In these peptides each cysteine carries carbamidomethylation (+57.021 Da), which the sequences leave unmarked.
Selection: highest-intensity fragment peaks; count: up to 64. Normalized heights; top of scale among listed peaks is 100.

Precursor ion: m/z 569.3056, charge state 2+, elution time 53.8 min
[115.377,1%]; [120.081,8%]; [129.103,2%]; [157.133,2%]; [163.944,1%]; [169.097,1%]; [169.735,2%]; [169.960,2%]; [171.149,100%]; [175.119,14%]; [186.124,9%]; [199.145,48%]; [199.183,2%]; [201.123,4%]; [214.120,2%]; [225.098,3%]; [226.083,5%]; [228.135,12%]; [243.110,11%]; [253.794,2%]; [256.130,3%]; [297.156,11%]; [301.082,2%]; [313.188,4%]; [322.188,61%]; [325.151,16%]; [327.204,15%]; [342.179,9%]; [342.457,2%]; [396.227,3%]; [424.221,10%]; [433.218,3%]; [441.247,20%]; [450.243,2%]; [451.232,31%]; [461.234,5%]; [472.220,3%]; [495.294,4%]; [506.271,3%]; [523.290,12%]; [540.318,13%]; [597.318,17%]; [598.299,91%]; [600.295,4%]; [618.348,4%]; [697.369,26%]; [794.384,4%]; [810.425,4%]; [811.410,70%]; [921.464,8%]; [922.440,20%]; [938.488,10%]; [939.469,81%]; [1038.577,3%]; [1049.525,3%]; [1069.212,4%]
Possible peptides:
  VVQNVFQ[+0.9840]FR 0.99
PTMs: deamidation on Q7
Molecular formula: C53H80N14O14
Calculated mass: 1136.5978 Da
Bond coverage: 7 of 8
Source protein: Dimethyladenosine transferase 1, mitochondrial (TFB1M, Q8WVM0)
Precursor neutral mass: 1136.597 Da
Order taken from the database: none
Interpreted peaks: immonium F (120.081), a2 (171.149), y1 (175.119), internal-NV-CO (186.124), b2 (199.145), internal-NV (214.120), internal-VQ (228.135), internal-QN (243.110), y2 (322.188), b3 (327.204), internal-VQN (342.179), b4-NH3 (424.221), y3-H2O (433.218), b4 (441.247), y3 (451.232), b5-NH3 (523.290), b5 (540.318), y4 (598.299), y5 (697.369), y6-NH3 (794.384), y6 (811.410), y7-NH3 (922.440), y7 (939.469)

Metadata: The material is from Homo sapiens. Protease for the digest: trypsin. Fragmentation = HCD.